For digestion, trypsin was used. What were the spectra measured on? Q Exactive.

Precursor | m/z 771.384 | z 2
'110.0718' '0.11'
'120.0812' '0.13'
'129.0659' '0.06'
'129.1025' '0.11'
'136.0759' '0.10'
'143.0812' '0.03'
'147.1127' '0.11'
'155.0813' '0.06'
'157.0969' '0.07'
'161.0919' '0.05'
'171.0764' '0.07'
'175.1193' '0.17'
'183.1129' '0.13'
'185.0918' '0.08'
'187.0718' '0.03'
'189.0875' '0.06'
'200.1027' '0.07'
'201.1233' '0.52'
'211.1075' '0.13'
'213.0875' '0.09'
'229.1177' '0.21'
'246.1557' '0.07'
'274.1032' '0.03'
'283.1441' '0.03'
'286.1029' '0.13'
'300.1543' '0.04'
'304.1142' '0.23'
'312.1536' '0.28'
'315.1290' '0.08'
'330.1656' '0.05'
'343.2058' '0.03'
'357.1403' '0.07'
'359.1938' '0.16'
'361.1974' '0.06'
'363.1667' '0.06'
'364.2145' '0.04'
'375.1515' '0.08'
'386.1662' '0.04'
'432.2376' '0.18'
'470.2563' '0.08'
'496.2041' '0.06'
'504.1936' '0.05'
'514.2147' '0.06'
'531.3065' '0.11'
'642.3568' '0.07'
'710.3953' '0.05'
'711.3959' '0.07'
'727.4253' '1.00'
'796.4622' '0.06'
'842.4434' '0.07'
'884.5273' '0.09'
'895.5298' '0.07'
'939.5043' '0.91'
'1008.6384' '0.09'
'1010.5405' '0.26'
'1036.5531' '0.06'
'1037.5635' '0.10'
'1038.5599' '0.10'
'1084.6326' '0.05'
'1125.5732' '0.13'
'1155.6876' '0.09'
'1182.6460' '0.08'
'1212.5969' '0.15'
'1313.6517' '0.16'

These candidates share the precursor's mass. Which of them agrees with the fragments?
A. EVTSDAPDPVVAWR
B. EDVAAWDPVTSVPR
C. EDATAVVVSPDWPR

Choice A, EVTSDAPDPVVAWR. The b and y ion matches total 14 for A, 1 for B and 1 for C.

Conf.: near certain
Identified fragments: y6 = 727.4253; y8 = 939.5043; a2 = 201.1233; b3-H2O = 312.1536; y9 = 1010.5405; int TSD = 304.1142; b2 = 229.1177; y3 = 432.2376; y1 = 175.1193; y12 = 1313.6517; y11 = 1212.5969; b2-H2O = 211.1075; y10 = 1125.5732; int TSD-H2O = 286.1029; y4 = 531.3065; int PD = 213.0875; int PD-CO = 185.0918; int TSDA = 375.1515; y8 2+ = 470.2563; int TS-H2O = 171.0764; y7 = 842.4434; y2 = 361.1974; int TS = 189.0875; b5-H2O = 514.2147; y6-NH3 = 710.3953; b3 = 330.1656; int TS-CO = 161.0919; int SDA = 274.1032; int DA = 187.0718